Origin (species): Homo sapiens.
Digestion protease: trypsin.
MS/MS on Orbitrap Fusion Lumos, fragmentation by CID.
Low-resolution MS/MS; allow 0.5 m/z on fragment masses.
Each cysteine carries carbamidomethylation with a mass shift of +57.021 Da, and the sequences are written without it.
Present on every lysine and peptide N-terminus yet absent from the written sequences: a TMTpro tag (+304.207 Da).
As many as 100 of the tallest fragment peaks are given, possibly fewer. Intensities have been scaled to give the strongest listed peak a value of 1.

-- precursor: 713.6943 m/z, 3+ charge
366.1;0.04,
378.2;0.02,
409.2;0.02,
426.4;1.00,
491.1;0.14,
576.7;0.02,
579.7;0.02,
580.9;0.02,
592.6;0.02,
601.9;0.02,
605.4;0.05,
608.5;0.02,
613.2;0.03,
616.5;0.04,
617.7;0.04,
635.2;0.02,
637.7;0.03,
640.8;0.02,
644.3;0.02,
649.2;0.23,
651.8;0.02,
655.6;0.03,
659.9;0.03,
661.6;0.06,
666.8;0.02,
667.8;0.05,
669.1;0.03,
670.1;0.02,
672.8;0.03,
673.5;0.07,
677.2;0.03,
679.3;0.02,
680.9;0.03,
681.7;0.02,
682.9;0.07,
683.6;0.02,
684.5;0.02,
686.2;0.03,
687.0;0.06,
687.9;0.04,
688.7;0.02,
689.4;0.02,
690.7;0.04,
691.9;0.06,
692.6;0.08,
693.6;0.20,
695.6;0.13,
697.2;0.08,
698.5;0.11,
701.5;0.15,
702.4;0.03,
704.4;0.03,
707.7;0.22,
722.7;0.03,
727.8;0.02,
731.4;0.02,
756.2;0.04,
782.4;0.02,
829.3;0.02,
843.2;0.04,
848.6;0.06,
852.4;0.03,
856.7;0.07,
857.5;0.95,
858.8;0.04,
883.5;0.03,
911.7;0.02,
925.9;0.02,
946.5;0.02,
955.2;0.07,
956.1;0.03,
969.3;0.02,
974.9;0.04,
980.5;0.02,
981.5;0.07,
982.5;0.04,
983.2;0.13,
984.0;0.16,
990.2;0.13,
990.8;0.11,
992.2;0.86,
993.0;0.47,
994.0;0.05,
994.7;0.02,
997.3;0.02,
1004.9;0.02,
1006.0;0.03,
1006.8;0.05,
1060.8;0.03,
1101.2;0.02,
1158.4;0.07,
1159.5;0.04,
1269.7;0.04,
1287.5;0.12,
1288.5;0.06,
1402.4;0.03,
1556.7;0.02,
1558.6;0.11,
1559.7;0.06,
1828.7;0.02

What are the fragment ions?
* 426.4 = y4
* 491.1 = b3^2+
* 579.7 = y13^2+
* 644.3 = y14^2+
* 649.2 = b8^2+
* 669.1 = y6
* 693.6 = y15-17^2+
* 701.5 = y15^2+
* 707.7 = precursor-18^3+
* 756.2 = y7
* 843.2 = y8
* 852.4 = b2
* 857.5 = b12^2+
* 925.9 = b13^2+
* 981.5 = b3
* 982.5 = b3 isotope
* 983.2 = b15^2+
* 1158.4 = y13
* 1159.5 = y13 isotope
* 1287.5 = y14
* 1288.5 = y14 isotope
* 1402.4 = y15

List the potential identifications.
KDEGGGGSSSQDHGGR
Certainty: near certain

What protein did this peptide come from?
G patch domain-containing protein 8 (GPATCH8, Q9UKJ3), residues 769 to 784.